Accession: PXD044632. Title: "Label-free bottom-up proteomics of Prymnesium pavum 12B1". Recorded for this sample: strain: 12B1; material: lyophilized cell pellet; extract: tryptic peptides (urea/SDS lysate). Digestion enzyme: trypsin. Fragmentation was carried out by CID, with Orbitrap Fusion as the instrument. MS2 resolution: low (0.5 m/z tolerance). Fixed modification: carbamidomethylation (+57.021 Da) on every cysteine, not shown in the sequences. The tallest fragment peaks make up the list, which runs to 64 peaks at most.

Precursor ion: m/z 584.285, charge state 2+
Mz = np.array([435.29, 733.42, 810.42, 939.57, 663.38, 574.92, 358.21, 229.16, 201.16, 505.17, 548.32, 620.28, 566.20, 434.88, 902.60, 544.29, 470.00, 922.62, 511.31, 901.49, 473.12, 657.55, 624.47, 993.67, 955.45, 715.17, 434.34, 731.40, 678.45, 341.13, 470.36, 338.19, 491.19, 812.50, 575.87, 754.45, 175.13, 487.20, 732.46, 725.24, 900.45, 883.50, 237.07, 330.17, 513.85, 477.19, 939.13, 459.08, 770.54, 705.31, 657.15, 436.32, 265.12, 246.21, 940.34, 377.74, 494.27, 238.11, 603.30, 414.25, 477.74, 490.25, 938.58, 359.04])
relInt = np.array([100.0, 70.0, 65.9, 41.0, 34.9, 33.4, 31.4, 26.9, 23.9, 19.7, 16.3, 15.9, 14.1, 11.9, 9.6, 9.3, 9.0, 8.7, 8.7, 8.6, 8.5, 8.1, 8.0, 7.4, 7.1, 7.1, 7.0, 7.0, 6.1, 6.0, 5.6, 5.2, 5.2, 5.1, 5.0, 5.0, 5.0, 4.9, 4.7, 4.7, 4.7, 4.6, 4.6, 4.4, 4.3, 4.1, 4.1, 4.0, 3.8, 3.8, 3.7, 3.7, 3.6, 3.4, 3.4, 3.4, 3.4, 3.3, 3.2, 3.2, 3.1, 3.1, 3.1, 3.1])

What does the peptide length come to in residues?
A total of 9 residues.

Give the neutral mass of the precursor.
The calculation (m/z − 1.00728) × 2 returns 1166.555 Da.

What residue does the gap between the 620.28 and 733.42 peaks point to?
The separation is 113.14, consistent with leucine or isoleucine (L/I) at residue mass 113.08.

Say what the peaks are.
175.13 y1; 201.16 a2; 229.16 b2; 330.17 a3; 338.19 y2; 358.21 b3; 359.04 b3 isotope; 435.29 y3; 436.32 y3 isotope; 470.36 y7^2+; 487.20 b4-18; 505.17 b4; 548.32 y4; 574.92 precursor-18^2+; 620.28 b5; 663.38 y5; 733.42 b6; 810.42 y6; 812.50 b7-18; 939.57 y7

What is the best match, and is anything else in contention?
DLEFDIPYR
Confidence in the match: 99%

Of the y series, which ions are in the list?
y1, y2, y3, y4, y5, y6 and y7.

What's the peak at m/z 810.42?
Peak at m/z 810.42, assigned y6: the last 6 residues (FDIPYR), charge 1+.

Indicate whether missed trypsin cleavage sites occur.
Missed sites: 0.